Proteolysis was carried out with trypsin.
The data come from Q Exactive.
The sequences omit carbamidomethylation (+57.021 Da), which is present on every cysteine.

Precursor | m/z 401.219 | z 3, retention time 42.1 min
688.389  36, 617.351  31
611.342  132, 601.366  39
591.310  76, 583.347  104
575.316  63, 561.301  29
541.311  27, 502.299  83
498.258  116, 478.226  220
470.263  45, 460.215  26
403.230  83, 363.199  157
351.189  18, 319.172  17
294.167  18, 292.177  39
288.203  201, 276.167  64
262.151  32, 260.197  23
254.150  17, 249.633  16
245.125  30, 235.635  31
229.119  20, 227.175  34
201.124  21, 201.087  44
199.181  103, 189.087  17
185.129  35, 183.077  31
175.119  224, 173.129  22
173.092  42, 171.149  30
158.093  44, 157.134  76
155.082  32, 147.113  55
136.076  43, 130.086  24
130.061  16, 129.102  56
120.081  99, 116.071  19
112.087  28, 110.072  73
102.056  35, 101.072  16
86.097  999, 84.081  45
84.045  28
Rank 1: HRGFLIDTSR
Confidence: almost certain, 99%
Chemical formula: C52H84N18O15
Calculated mass: 1200.6364 Da
Bonds covered: 8 of 9
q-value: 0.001
Observed mass: 1200.635 Da
Order taken from the database: H1-R2
Ion assignments: imm L/I (86.097); y1 (175.119); y4 (478.226); y3 (363.199); b5 (611.342); b4 (498.258); a5 (583.347); int(LI-CO) (199.181); imm F (120.081); y5 (591.310); imm H (110.072); a4 (470.263); y1-NH3 (158.093); int(LI) (227.175); y2 (262.151); y2-NH3 (245.125); imm R-NH3 (112.087); y4-H2O (460.215); int(ID-CO) (201.124); int(ID) (229.119); b3 (351.189); b2 (294.167); int(TS) (189.087); b4²⁺ (249.633)